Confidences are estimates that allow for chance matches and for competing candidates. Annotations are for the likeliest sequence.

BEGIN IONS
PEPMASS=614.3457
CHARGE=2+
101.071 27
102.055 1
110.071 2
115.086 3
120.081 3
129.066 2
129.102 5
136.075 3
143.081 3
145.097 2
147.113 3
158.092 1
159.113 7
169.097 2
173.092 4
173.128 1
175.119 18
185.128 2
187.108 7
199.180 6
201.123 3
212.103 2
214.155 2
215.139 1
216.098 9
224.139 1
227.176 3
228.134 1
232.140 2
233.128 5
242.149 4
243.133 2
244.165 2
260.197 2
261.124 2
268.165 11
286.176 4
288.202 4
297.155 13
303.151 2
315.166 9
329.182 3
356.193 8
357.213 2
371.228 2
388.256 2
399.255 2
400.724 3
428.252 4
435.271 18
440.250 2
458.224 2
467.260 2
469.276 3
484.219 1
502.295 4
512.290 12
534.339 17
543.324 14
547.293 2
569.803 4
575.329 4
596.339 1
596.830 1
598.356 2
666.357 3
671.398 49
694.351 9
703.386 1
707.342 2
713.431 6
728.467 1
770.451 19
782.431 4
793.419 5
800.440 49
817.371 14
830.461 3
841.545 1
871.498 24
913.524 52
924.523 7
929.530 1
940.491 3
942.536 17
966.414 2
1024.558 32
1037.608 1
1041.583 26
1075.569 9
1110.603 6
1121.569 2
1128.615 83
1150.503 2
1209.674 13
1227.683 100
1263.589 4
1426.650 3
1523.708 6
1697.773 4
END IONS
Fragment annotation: {"y1": 175.12, "y2": 288.20, "y3": 435.27, "y4": 534.34, "y5": 671.40, "y6": 800.44, "y6^2": 400.72, "y7": 913.52, "y8": 1041.58, "y9": 1128.62, "b2": 187.11, "b3": 315.17, "b4": 428.25, "b6": 694.35, "b7": 793.42, "b8": 940.49, "y1-17": 158.09, "y6-18": 782.43, "y8-17": 1024.56, "y8-18^2": 512.29, "y9-18": 1110.60, "b2-18": 169.10, "b3-18": 297.16, "a2": 159.11, "a6": 666.36, "prec": 1227.68, "internal QL-28": 214.16, "internal LE-28": 215.14, "internal SQ": 216.10, "internal QL": 242.15, "internal LE": 243.13, "internal SQL": 329.18, "internal SQLE": 458.22, "immonium Q": 101.07, "immonium E": 102.06, "immonium H": 110.07, "immonium F": 120.08}
Peptide candidates:
* VSQLEHVFIR 0.99
Modified residues: none
Calculated monoisotopic mass: 1226.6772 Da
Precursor neutral mass: 1226.677 Da
Residues the ladder does not order: none

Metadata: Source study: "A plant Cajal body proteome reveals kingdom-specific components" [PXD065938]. The sample material stems from Nicotiana benthamiana. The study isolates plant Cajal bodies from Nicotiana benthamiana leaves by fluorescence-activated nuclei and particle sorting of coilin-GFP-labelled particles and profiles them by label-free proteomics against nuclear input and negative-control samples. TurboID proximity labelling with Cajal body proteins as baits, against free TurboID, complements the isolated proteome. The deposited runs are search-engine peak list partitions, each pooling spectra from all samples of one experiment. The sample: material: leaf nuclear fractions and isolated Cajal bodies; extract: fluorescence-activated sorted nuclei and particles, crosslink reversed; method: label-free, Orbitrap Exploris 480, top20 HCD; pooled peak list. Protease: trypsin. Processing: isotope clusters collapsed and converted to charge 1; other peaks left as measured.